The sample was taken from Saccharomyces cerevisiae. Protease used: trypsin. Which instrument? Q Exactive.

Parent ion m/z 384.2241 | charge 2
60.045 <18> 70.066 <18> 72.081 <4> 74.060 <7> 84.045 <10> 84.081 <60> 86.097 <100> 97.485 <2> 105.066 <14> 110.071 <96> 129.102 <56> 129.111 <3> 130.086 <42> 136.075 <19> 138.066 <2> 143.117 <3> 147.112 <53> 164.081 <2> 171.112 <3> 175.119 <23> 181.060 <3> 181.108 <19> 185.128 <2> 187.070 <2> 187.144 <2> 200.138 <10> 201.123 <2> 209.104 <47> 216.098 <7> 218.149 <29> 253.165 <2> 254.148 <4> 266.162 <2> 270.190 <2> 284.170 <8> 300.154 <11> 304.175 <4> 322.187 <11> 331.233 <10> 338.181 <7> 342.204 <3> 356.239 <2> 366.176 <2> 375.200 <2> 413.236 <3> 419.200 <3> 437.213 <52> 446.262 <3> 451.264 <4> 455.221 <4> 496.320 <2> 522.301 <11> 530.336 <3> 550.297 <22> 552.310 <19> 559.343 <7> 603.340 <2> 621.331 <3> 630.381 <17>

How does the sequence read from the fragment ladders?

The precursor m/z of 384.2241 at charge 2+ translates to a neutral mass of 766.434 Da.

The y ions, taken from the C-terminus, build up from water plus a proton (19.018):
y1 147.112: +128.094 = K
y2 218.149: +71.037 = A
y3 331.233: +113.084 = L/I
y4 446.262: +115.029 = D
y5 559.343: +113.081 = L/I
y6 630.381: +71.038 = A
From the last y ion to the intact peptide (MH+): 137.06 = H

b ions read from the N-terminal end; the starting point is a proton (1.007):
b2 209.104: +208.097 = perhaps A + H (order unknown)
b3 322.187: +113.083 = L/I
b4 437.213: +115.026 = D
b5 550.297: +113.084 = L/I
b6 621.331: +71.034 = A
From the last b ion up to MH+ less water: 128.10 = K

The matched peptide reads HAIDIAK and has a calculated mass of 766.434 Da. Telling L from I takes more than these masses.

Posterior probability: 99%
Fragment assignments:
y(1)	147.112
y(2)	218.149
y(3)	331.233
y(4)	446.262
y(5)	559.343
y(6)	630.381
b(2)	209.104
b(3)	322.187
b(4)	437.213
b(5)	550.297
b(6)	621.331
y(1)-H2O	129.102
y(1)-NH3	130.086
y(2)-H2O	200.138
y(2)-NH3	201.123
b(3)-H2O	304.175
b(4)-H2O	419.200
a(2)	181.108
a(5)	522.301
AI internal	185.128
AID internal	300.154
AIDI internal	413.236
K-NH3 immonium	84.081
L/I immonium	86.097
H immonium	110.071